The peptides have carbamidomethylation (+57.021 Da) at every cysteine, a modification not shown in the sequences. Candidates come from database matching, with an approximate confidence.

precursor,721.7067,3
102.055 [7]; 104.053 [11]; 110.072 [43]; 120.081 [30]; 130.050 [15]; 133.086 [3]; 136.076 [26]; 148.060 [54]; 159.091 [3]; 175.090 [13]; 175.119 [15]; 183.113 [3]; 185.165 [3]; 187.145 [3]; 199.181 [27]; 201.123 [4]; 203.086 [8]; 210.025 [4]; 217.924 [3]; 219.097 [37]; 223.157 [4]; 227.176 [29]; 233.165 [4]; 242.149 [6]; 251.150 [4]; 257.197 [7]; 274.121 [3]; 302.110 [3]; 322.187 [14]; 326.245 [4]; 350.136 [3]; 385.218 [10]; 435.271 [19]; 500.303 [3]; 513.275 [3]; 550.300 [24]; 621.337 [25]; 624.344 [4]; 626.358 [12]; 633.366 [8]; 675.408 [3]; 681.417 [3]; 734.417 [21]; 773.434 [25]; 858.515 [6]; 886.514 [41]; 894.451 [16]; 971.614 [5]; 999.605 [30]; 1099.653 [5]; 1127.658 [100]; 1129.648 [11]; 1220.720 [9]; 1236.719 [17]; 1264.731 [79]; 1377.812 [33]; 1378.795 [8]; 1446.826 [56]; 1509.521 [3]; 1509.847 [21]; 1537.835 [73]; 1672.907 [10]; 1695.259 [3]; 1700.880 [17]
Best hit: RLDAGLFILQHICYIMAE (99%)
Modified residues: only the fixed ones; Mass error: -1.6 ppm; Organism: Mus musculus; Precursor neutral mass: 2162.098 Da; Specificity: one end was not made by the enzyme; Order taken from the database: R1-D3, A4-G5
Peak annotations: 1127.658 (b10), 1264.731 (b11), 1537.835 (b13), 148.060 (y1), 110.072 (Imm-H), 886.514 (b8), 219.097 (y2), 1377.812 (b12), 120.081 (Imm-F), 999.605 (b9), 227.176 (internal IL), 199.181 (internal IL-CO), 136.076 (Imm-Y), 773.434 (b7), 1700.880 (b14), 1236.719 (a11), 130.050 (y1-H2O), 175.090 (internal MA-CO), 626.358 (b6), 104.053 (Imm-M), 1672.907 (a14), 385.218 (b3), 203.086 (internal MA), 102.055 (Imm-E), 858.515 (a8), 242.149 (internal LQ), 223.157 (internal HI-CO), 624.344 (b11-NH3++), 251.150 (internal HI), 500.303 (b9++), 274.121 (internal IC), 350.136 (y3), 513.275 (b5)

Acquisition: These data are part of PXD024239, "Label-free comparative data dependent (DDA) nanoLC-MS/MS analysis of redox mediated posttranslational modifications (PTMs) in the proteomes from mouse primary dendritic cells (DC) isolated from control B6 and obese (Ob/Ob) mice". The sample was prepared from Mus musculus. The peptides come from proteins digested with trypsin. MS instrument: Q Exactive HF.